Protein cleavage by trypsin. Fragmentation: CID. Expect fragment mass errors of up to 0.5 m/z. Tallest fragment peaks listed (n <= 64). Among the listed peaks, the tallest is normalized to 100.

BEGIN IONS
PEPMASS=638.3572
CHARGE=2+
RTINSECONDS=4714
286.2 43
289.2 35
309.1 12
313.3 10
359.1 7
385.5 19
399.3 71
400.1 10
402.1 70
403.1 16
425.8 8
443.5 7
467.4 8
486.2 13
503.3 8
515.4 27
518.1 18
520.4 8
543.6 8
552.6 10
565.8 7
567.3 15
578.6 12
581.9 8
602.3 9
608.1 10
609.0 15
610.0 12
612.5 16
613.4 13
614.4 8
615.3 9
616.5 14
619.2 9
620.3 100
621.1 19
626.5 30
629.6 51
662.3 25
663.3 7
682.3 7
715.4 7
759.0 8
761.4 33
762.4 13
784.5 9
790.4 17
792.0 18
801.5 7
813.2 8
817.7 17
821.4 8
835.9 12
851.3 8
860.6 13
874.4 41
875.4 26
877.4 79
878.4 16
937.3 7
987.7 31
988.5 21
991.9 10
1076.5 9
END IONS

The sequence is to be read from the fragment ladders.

The 2+ precursor at m/z 638.3572 corresponds to a neutral mass of 1274.700 Da.

y ladder as read from the C-terminus, with water plus a proton (19.018) as the base:
y2 289.2: +270.2 = a gap that could be N + R
y3 402.1: +112.9 = L/I
y4 515.4: +113.3 = L/I
y5 662.3: +146.9 = F
y6 790.4: +128.1 = K/Q
y7 877.4: +87.0 = S
Delta (MH+ - last y): 398.3 = a gap (residues unknown)

b ladder, read from the N-terminal end, beginning with a proton (1.007):
b2 286.2: +285.2 = a gap that could be E + R, or V + W
b3 399.3: +113.1 = L/I
b4 486.2: +86.9 = S
b6 761.4: +275.2 = a gap that could be C(+57.02) + D, or F + K/Q, or K/Q + M(+15.99)
b7 874.4: +113.0 = L/I
b8 987.7: +113.3 = L/I
Gap between the last b ion and the whole peptide (MH+, less water): 270.0 = a gap that could be N + R

Putting the steps together: {285.2}LS(K/Q)FLL{270.2}. This is not a full sequence. L = Leu or Ile.

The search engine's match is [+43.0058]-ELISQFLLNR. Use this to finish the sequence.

285.2 Da is [+43.0058]-EL, whose residues add up to 285.132.
270.2 Da is NR, whose residues add up to 270.144.
Calculated mass 1274.698 Da; observed 1274.700 Da.

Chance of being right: 0.90
Peak identities: 286.2 (b2); 289.2 (y2); 399.3 (b3); 400.1 (b3 isotope); 402.1 (y3); 403.1 (y3 isotope); 486.2 (b4); 515.4 (y4); 629.6 (parent-H2O 2+); 662.3 (y5); 663.3 (y5 isotope); 761.4 (b6); 762.4 (b6 isotope); 790.4 (y6); 874.4 (b7); 875.4 (b7 isotope); 877.4 (y7); 878.4 (y7 isotope); 987.7 (b8); 988.5 (b8 isotope)